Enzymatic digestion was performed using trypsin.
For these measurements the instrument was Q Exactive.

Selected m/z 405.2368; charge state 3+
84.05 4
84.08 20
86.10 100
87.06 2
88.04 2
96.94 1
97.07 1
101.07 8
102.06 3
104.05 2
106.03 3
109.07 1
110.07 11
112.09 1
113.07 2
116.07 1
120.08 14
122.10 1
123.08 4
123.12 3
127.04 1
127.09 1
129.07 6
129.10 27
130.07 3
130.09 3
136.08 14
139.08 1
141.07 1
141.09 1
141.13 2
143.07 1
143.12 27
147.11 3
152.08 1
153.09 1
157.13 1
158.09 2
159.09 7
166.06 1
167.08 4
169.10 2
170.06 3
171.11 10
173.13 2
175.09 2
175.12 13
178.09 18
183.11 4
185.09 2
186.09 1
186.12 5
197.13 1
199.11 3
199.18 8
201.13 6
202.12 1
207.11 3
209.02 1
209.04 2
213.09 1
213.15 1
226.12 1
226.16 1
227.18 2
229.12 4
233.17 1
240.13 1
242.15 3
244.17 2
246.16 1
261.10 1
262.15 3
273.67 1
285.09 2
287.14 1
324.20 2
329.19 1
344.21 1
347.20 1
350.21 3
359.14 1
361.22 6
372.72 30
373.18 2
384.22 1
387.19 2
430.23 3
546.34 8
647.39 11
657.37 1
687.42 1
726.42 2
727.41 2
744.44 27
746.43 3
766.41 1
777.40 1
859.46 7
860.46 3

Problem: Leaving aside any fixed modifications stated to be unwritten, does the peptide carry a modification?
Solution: Yes, as follows: carbamidomethylation on K8.

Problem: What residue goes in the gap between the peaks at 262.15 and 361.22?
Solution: Measured gap 99.07 versus residue mass 99.07: a match to valine (V).

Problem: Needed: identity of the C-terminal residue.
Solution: Arginine, R.

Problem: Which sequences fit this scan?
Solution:
1. AGIIDPTK[+57.0215]VSR - 0.90

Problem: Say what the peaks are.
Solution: y1 at 175.12; y2 at 262.15; y3 at 361.22; y4 at 546.34; y4++ at 273.67; y5 at 647.39; y5++ at 324.20; y6 at 744.44; y6++ at 372.72; y7 at 859.46; y7++ at 430.23; b2 at 129.07; b3 at 242.15; y1-NH3 at 158.09; y6-NH3 at 727.41; a2 at 101.07; internal-GI-CO at 143.12; internal-GI at 171.11; internal-DP-CO at 185.09; internal-PT at 199.11; internal-II-CO at 199.18; internal-ID-CO at 201.13; internal-DP at 213.09; internal-II at 227.18; internal-ID at 229.12; internal-PTK[+57.0215] at 384.22; L/I immonium at 86.10; D immonium at 88.04; R-NH3 immonium at 112.09

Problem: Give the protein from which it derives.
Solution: Chaperonin GroEL (groEL, A0A0K2G9S5), residues 490 to 500.